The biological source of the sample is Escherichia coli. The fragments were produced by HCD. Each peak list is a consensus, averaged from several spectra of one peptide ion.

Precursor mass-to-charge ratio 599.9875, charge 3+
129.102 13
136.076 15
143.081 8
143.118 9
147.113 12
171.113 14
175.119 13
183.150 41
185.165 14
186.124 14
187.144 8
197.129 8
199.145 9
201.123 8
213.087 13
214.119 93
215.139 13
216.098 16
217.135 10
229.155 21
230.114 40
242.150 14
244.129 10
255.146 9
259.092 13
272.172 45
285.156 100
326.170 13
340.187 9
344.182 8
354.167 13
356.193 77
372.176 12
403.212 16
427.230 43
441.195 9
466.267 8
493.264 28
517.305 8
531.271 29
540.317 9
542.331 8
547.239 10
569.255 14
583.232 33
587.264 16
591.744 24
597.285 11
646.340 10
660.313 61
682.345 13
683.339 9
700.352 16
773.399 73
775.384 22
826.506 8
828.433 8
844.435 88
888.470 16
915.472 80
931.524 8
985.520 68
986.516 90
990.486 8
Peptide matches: {"EEISQLLPLEEQLEK": "99%"}
Monoisotopic mass: 1796.9408 Da
Intensity explained: 19%
Bonds covered: 10 of 14
Fragment matches:
129.102 13 [y1-H2O]
136.076 15 [none]
143.081 8 [none]
143.118 9 [none]
147.113 12 [y1]
171.113 14 [none]
175.119 13 [none]
183.150 41 [none]
185.165 14 [none]
186.124 14 [none]
187.144 8 [none]
197.129 8 [none]
199.145 9 [none]
201.123 8 [none]
213.087 13 [none]
214.119 93 [none]
215.139 13 [none]
216.098 16 [none]
217.135 10 [none]
229.155 21 [none]
230.114 40 [none]
242.150 14 [none]
244.129 10 [none]
255.146 9 [none]
259.092 13 [b2]
272.172 45 [none]
285.156 100 [none]
326.170 13 [none]
340.187 9 [none]
344.182 8 [a3]
354.167 13 [b3-H2O]
356.193 77 [none]
372.176 12 [b3]
403.212 16 [none]
427.230 43 [none]
441.195 9 [b4-H2O]
466.267 8 [none]
493.264 28 [y8^2]
517.305 8 [y4]
531.271 29 [none]
540.317 9 [none]
542.331 8 [none]
547.239 10 [none]
569.255 14 [b5-H2O]
583.232 33 [none]
587.264 16 [b5]
591.744 24 [none]
597.285 11 [none]
646.340 10 [y5]
660.313 61 [none]
682.345 13 [b6-H2O]
683.339 9 [b6-H2O 13C]
700.352 16 [b6]
773.399 73 [none]
775.384 22 [y6]
826.506 8 [none]
828.433 8 [none]
844.435 88 [none]
888.470 16 [y7]
915.472 80 [none]
931.524 8 [none]
985.520 68 [y8]
986.516 90 [none]
990.486 8 [none]